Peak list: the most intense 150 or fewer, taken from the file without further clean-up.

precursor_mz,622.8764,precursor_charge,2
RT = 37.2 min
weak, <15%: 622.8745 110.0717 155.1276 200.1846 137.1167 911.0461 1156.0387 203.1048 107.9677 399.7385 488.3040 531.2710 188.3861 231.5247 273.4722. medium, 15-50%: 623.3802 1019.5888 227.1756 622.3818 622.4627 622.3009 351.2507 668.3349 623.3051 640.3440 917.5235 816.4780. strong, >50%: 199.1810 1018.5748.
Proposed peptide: IITTTNLHPVK[+8.0142] (very strong)
Mods: a heavy SILAC label on K11
Chemical formula: C50[13C]6H97N13[15N]2O16
Theoretical neutral mass: 1243.7380 Da
Matched intensity: 55%
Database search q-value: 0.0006
Source protein: Ankyrin repeat and MYND domain-containing protein 2 (ANKMY2, Q8IV38)
Residues: 167-177
Order not fixed by the main ion series: T5-L7, P9-V10
Marked peaks: 110.0717 is imm. H, 137.1167 is y1-H2O, 155.1276 is y1, 199.1810 is a2, 200.1846 is a2+i, 227.1756 is b2, 351.2507 is y3, 399.7385 is y7-H2O²⁺, 488.3040 is y4, 622.8745 is precursor²⁺, 816.4780 is y7, 917.5235 is y8, 1018.5748 is y9

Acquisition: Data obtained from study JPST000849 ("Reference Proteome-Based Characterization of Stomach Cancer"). The sample derives from Homo sapiens. Recorded for this sample: strain: SNU-1; material: cells; health: stomach cancer; fraction: fraction 7. Enzyme: trypsin. Mass spectrometer: Q Exactive. Fragmentation method: HCD.